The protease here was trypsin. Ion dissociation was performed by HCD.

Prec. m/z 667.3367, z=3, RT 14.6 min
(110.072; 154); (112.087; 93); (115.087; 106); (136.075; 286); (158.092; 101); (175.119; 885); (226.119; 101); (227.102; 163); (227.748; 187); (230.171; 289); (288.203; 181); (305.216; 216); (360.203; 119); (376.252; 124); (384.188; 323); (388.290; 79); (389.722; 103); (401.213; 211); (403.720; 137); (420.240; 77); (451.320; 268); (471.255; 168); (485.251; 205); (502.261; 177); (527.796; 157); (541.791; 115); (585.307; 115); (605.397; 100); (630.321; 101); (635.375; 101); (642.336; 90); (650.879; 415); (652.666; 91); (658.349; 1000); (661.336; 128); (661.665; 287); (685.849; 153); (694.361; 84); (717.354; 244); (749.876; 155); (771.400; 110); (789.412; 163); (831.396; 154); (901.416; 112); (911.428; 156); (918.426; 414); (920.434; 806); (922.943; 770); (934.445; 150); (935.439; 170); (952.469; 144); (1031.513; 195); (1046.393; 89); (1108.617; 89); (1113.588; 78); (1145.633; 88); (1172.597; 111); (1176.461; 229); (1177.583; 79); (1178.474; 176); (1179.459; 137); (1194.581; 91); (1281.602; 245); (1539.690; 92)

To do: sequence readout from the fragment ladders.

The precursor's neutral mass is 1998.988 Da, given m/z 667.3367 and charge 3+.

Stepping through the y ions from the C-terminus, beginning from water plus a proton (19.018):
y1 175.119: +156.101 = R
y3 401.213: +226.094 = possibly E + P (order not shown)
y4 502.261: +101.048 = T
y5 630.321: +128.060 = Q
y6 717.354: +87.033 = S
y7 831.396: +114.042 = N
y8 918.426: +87.030 = S
y9 1031.513: +113.087 = L/I
y10 1194.581: +163.068 = Y
y11 1281.602: +87.021 = S
y13 1539.690: +258.088 = possibly E + E
Remaining mass between the last y ion and MH+: 460.31 = R with the terminal +304.21

Together the steps give (+304.21)-R{258.088}SYLSNSQT{226.094}R, with each open stretch written as its mass. L stands for leucine or isoleucine, which have the same mass.

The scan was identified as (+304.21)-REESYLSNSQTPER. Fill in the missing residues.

258.088: EE, 258.085 by calculation
226.094: PE, 226.095 by calculation
The whole peptide comes to 1998.993 Da, against 1998.988 measured.

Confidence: 0.99
Ions assigned: 112.087 = imm R-NH3; 136.075 = imm Y; 158.092 = y_1-NH3; 175.119 = y_1; 227.102 = internal-PE; 305.216 = tag ion; 360.203 = b_3 2+; 384.188 = y_3-NH3; 401.213 = y_3; 403.720 = b_4 2+; 485.251 = b_5 2+; 502.261 = y_4; 541.791 = b_6 2+; 585.307 = b_7 2+; 630.321 = y_5; 642.336 = b_8 2+; 661.336 = prec-H2O 3+; 661.665 = prec-NH3 3+; 685.849 = b_9 2+; 717.354 = y_6; 749.876 = b_10 2+; 789.412 = b_4-NH3; 831.396 = y_7; 918.426 = y_8; 952.469 = b_5-NH3; 1031.513 = y_9; 1194.581 = y_10; 1281.602 = y_11; 1539.690 = y_13